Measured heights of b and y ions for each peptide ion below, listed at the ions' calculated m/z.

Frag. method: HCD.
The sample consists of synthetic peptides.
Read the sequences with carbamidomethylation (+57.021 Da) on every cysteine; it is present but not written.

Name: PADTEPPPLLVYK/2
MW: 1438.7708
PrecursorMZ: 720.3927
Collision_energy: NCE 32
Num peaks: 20
147.113 297 y1
169.097 481 b2
284.124 999 b3
310.176 241 y2
385.172 256 b4
409.245 68 y3
415.263 10 y7^2+
463.789 100 y8^2+
514.214 282 b5
611.267 111 b6
635.413 8 y5
708.320 18 b7
732.465 84 y6
805.373 14 b8
829.518 165 y7
918.457 66 b9
926.571 638 y8
1031.541 24 b10
1130.609 5 b11
1156.661 16 y10

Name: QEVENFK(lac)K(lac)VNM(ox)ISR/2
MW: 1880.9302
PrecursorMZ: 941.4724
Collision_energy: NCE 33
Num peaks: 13
175.119 723 y1
258.108 999 b2
262.151 373 y2
357.177 399 b3
375.235 230 y3
522.270 166 y4
636.313 575 y5
735.382 570 y6
877.443 113 y13^2+
935.498 465 y7
1135.614 450 y8
1396.725 161 y10
1525.768 223 y11

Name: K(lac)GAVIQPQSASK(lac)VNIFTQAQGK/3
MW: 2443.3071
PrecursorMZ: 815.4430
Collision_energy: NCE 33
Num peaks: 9
147.113 325 y1
204.134 402 y2
258.145 304 b2
329.182 153 b3
332.193 45 y3
428.250 66 b4
670.364 44 b12^2+
779.405 53 y7
1058.573 999 y19^2+

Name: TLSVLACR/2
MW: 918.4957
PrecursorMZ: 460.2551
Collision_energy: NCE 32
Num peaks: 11
175.119 262 y1
215.139 257 b2
260.139 4 y4^2+
302.171 52 b3
335.150 39 y2
406.187 220 y3
409.731 13 y7^2+
519.271 358 y4
618.339 119 y5
705.371 999 y6
818.455 19 y7

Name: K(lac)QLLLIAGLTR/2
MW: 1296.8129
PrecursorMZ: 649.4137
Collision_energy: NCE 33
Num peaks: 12
175.119 129 y1
276.167 28 y2
329.182 539 b2
442.266 404 b3
446.272 131 y4
517.309 264 y5
555.350 69 b4
630.393 362 y6
743.477 590 y7
856.561 567 y8
969.646 999 y9
1097.704 140 y10

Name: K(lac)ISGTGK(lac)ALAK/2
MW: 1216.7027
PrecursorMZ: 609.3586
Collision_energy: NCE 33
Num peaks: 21
147.113 60 y1
218.150 68 y2
314.207 118 b2
331.234 54 y3
401.239 73 b3
402.271 87 y4
408.727 8 b7^2+
444.245 6 b8^2+
458.261 6 b4
559.309 4 b5
602.387 18 y5
616.330 5 b6
659.409 62 y6
760.456 37 y7
816.446 4 b7
817.478 135 y8
887.483 35 b8
904.510 999 y9
1000.567 9 b9
1017.594 126 y10
1071.604 5 b10

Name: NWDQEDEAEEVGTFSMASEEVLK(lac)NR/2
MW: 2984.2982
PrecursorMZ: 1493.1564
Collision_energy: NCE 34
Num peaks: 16
175.119 309 y1
289.162 447 y2
301.130 394 b2
416.156 220 b3
489.278 481 y3
602.362 535 y4
673.258 220 b5
701.430 290 y5
788.285 220 b6
830.473 413 y6
1046.548 580 y8
1117.585 345 y9
1335.657 750 y11
1482.726 400 y12
1640.795 999 y14
1868.906 220 y16

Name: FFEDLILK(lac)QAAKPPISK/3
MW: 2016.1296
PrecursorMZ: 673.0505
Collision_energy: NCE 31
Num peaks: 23
147.113 584 y1
234.145 292 y2
295.144 340 b2
347.229 202 y3
424.187 85 b3
444.282 64 y4
539.214 35 b4
541.334 999 y5
570.343 71 y10^2+
626.885 204 y11^2+
669.429 164 y6
683.427 41 y12^2+
739.969 72 y13^2+
740.466 256 y7
765.382 90 b6
797.482 152 y14^2+
811.504 124 y8
862.004 174 y15^2+
936.019 67 b16^2+
939.562 177 y9
1139.678 120 y10
1252.762 70 y11
1365.846 23 y12